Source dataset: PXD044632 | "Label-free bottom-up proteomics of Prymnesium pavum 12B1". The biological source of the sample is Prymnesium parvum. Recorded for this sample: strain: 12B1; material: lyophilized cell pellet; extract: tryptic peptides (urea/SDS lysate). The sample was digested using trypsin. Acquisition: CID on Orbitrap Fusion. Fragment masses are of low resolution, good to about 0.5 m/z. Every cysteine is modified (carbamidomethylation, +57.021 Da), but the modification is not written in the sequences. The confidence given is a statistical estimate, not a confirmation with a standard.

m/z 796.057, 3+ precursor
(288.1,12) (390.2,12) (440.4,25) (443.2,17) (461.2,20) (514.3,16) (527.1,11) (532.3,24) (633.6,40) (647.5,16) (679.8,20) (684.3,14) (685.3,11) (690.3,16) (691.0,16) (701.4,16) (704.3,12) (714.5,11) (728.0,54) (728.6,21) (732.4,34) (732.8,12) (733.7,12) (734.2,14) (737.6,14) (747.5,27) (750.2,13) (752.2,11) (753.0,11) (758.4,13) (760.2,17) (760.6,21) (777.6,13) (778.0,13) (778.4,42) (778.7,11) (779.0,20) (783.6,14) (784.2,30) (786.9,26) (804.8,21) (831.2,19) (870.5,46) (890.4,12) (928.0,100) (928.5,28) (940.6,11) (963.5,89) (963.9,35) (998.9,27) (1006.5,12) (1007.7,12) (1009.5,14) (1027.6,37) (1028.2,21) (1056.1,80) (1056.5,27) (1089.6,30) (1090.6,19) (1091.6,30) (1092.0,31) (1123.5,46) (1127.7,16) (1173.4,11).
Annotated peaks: 940.6: y9, 633.6: y12^2 +PLD, 691.0: y13^2 +D, 804.8: y15^2 +EV, 870.5: y16^2 +M, 928.0: y17^2 +D, 963.5: y18^2 +A, 998.9: y19^2 +A, 1027.6: y20^2 +G, 1056.1: y21^2 +G, 1092.0: y22^2 +A, 390.2: b5, 461.2: b6 +A, 532.3: b7 +A, 647.5: b8 +D, 778.4: b9 +M, 1006.5: b11 +EV, 514.3: b7-H2O, 443.2: y5 or b6-H2O
Putative peptide: GFAGGAADMEVDPLDEIVRPGAAK
Confidence: secure
Mods: none | Chemical formula: C103H164N28O35S | Theoretical neutral mass: 2385.1635 Da | Intensity explained: 43% | Bond coverage: 11 of 23 | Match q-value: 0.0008 | Protein match: Ribosomal RNA-processing protein 12-like conserved domain-containing protein (AB1Y20_000664, A0AB34K5F3) | Precursor neutral mass: 2385.149 Da | Stretches of unproven order: G1-F2, E10-V11, P13-D15, E16-K24